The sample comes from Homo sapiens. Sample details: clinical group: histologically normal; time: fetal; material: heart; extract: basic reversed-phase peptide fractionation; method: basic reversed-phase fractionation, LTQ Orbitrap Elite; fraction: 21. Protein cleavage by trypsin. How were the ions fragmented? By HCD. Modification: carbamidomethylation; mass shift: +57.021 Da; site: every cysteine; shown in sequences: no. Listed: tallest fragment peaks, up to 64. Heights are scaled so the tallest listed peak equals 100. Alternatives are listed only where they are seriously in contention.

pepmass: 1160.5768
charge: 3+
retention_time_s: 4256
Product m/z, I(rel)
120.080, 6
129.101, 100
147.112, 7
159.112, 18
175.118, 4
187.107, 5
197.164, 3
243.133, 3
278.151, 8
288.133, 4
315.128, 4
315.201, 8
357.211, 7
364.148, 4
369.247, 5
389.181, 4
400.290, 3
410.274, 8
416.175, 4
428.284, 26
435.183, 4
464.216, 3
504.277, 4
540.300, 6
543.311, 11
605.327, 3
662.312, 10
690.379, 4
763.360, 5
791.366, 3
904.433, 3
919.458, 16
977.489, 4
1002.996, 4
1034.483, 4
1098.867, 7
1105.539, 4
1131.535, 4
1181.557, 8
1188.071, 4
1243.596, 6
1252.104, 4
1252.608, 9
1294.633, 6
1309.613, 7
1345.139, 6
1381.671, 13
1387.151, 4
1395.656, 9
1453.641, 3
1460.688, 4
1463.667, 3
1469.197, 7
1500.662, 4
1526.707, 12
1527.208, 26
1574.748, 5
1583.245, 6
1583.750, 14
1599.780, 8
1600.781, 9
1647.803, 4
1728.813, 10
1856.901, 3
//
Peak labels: y1 +K = 147.112; y2 +M = 278.151; y4 +GE = 464.216; y6 +PT = 662.312; y7 +T = 763.360; y8 +R = 919.458; y9 +D = 1034.483; y10 +F = 1181.557; y11 +L = 1294.633; y12 +S = 1381.671; y14 +AF = 1599.780; y15 +E = 1728.813; y16 +K = 1856.901; y19²⁺ +EEF = 1131.535; y20²⁺ +I = 1188.071; y21²⁺ +Q = 1252.104; y22²⁺ +D = 1309.613; y23²⁺ +A = 1345.139; y24²⁺ +T = 1395.656; y25²⁺ +F = 1469.197; y26²⁺ +D = 1526.707; y27²⁺ +I = 1583.245; b2 +SV = 187.107; b3 +K = 315.201; b4 +I = 428.284; b5 +D = 543.311; b6 +F = 690.379; b9 +TAD = 977.489; b10 +Q = 1105.539; y1-H2O = 129.101; y3-H2O = 389.181; y21-NH3²⁺ = 1243.596; y24-NH3²⁺ = 1387.151; y25-NH3²⁺ = 1460.688; y27-NH3²⁺ = 1574.748; b4-H2O = 410.274; a2 = 159.112; a4 = 400.290; internal IE = 243.133; internal ADQ = 315.128; internal KID = 357.211; internal DFT = 364.148; internal TADQ = 416.175; internal DFTA = 435.183; internal KIDF = 504.277; immonium F = 120.080; y21²⁺+i = 1252.608; y26²⁺+i = 1527.208; y27²⁺+i = 1583.750; y14+i = 1600.781
Possible peptides:
#1 SVKIDFTADQIEEFKEAFSLFDRTPTGEMK	almost certain, 99%
Formula: C156H239N37O51S
Monoisotopic mass: 3478.6966 Da
Protein match: Myosin light chain 4 (MYL4, P12829)
Protein positions: 43-72
Species: Homo sapiens
Observed mass: 3478.709 Da
Order not shown by the fragments: S1-V2, E12-F14, A17-F18, P25-T26, G27-E28